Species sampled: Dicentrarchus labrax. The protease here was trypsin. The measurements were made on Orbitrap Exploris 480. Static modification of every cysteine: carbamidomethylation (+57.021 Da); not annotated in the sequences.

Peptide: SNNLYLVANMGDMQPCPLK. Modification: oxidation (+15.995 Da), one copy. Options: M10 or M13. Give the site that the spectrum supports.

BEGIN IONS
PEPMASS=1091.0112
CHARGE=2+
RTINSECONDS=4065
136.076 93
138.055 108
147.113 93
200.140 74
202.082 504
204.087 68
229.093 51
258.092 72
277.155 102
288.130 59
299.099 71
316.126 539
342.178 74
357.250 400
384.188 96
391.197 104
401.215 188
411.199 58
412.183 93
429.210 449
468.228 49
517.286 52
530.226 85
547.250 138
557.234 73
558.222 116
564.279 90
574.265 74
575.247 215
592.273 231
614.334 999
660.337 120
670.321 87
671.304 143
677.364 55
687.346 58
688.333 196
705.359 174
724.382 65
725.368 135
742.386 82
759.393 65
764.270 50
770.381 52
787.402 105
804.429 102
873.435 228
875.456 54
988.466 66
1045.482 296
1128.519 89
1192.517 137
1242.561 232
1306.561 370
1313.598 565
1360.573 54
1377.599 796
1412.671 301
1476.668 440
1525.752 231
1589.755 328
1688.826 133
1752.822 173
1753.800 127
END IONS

The site is M10: SNNLYLVANM[+15.9949]GDMQPCPLK. y7 at 873.435, y8 at 988.466 and y9 at 1045.482 will fit M10 but will not fit M13.

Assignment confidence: secure
What each peak is:
  136.076 imm Y
  147.113 y1
  202.082 b2
  229.093 NN internal
  258.092 PC internal
  277.155 LY internal
  288.130 a3
  299.099 b3-NH3
  316.126 b3
  342.178 NNL internal
  357.250 y3
  391.197 NLY internal
  401.215 a4
  411.199 b4-H2O
  412.183 b4-NH3
  429.210 b4
  468.228 PCPL internal
  517.286 y4
  564.279 a5
  574.265 b5-H2O
  575.247 b5-NH3
  592.273 b5
  614.334 y5
  677.364 a6
  687.346 b6-H2O
  688.333 b6-NH3
  705.359 b6
  725.368 y6-NH3
  742.386 y6
  787.402 b7-NH3
  804.429 b7
  873.435 y7
  875.456 b8
  988.466 y8
  1045.482 y9
  1128.519 y10-CH4SO
  1192.517 y10
  1242.561 y11-CH4SO
  1306.561 y11
  1313.598 y12-CH4SO
  1360.573 y12-NH3
  1377.599 y12
  1412.671 y13-CH4SO
  1476.668 y13
  1525.752 y14-CH4SO
  1589.755 y14
  1688.826 y15-CH4SO
  1752.822 y15